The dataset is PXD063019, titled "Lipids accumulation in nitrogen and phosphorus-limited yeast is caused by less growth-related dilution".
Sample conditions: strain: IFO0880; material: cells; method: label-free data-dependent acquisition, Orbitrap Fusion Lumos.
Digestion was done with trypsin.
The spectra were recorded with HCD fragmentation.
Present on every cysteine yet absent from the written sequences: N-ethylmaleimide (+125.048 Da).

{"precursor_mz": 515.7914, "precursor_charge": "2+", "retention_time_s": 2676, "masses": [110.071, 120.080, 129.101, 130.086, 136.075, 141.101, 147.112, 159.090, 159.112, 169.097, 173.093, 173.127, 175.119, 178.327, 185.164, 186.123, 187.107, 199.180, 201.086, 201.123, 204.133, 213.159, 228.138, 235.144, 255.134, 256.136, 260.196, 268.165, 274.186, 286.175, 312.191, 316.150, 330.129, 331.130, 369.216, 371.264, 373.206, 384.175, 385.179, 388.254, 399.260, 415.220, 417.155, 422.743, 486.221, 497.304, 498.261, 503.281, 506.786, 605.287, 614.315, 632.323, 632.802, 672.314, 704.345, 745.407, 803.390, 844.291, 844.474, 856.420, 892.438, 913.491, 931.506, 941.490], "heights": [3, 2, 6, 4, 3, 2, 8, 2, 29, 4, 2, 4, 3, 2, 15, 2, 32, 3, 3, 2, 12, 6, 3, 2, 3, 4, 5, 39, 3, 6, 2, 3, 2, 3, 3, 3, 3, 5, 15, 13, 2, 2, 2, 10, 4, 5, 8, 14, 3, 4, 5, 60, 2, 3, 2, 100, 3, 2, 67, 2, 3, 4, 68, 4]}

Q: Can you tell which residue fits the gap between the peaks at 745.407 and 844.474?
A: The spacing of 99.067 matches valine (V), whose residue mass is 99.068.

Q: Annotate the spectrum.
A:
y1-18 129.101
y1-17 130.086
y1 147.112
a2 159.112
b2-18 169.097
internal VI-28 185.164
b2 187.107
internal VI 213.159
y2 260.196
b3-18 268.165
b3 286.175
a4 371.264
y7(2+) 373.206
y4 388.254
b4 399.260
y8(2+) 422.743
y5 503.281
prec-18(2+) 506.786
y6-18 614.315
y6 632.323
y7 745.407
y8 844.474
y9-18 913.491
y9 931.506

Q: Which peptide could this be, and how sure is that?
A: VSVIEN(deam)GALK (prob. 99%)

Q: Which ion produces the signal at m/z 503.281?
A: m/z 503.281 represents y5, namely the last 5 residues (NGALK), charge 1+.

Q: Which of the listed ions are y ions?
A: y1, y2, y4, y5, y6, y7, y8 and y9.

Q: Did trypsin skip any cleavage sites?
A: No missed sites.